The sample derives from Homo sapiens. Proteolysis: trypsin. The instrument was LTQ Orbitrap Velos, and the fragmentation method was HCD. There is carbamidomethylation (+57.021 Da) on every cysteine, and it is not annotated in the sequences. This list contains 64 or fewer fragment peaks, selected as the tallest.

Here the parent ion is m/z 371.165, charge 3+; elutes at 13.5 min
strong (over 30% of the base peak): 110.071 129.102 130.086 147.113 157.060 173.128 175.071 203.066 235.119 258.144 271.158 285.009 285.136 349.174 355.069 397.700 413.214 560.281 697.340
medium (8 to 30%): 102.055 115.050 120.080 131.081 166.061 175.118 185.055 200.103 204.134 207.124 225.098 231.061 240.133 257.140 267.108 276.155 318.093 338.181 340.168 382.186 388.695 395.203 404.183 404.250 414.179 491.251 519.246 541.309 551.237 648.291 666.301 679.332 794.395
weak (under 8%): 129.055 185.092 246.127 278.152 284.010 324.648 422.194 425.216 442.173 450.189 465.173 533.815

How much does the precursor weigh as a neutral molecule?
1110.473 Da, where the mass equals 3 times (m/z − 1.00728).

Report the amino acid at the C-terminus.
It is lysine (K).

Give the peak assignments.
147.113 [y1 +K] | 276.155 [y2 +E] | 413.214 [y3 +H] | 560.281 [y4 +F] | 697.340 [y5 +H] | 349.174 [y5²⁺] | 794.395 [y6 +P] | 397.700 [y6²⁺] | 203.066 [b2 +SD] | 318.093 [b3 +D] | 129.102 [y1-H2O] | 130.086 [y1-NH3] | 258.144 [y2-H2O] | 395.203 [y3-H2O] | 679.332 [y5-H2O] | 340.168 [y5-H2O²⁺] | 388.695 [y6-H2O²⁺] | 185.055 [b2-H2O] | 175.071 [a2] | 207.124 [internal PH-CO] | 231.061 [internal DD] | 235.119 [internal PH] | 257.140 [internal HF-CO] | 267.108 [internal HE] | 285.136 [internal HF] | 382.186 [internal PHF] | 414.179 [internal FHE] | 422.194 [internal HFH] | 465.173 [internal DDPH] | 519.246 [internal PHFH] | 551.237 [internal HFHE] | 648.291 [internal PHFHE] | 102.055 [Imm-E] | 110.071 [Imm-H] | 120.080 [Imm-F]

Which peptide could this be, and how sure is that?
{"SDDPHFHEK": "99%"}

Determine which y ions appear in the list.
y1, y2, y3, y4, y5 and y6.

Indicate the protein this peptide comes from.
Caspase-7 (CASP7, P55210), residues 277 to 285.